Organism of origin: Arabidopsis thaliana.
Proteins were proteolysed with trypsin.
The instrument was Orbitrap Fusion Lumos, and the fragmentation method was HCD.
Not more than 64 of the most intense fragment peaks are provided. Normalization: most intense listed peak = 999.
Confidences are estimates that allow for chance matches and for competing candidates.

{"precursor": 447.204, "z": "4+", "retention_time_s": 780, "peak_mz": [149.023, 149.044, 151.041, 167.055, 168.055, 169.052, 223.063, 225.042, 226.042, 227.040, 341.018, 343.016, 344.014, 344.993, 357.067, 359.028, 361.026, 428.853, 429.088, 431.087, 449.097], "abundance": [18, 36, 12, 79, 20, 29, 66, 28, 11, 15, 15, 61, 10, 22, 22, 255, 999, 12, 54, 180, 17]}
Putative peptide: QLREETGAGM(ox)M(ox)DC(cam)KK
Reliability: low, 60%
Other candidates: other (low, 40%)
Assignments: nothing assigned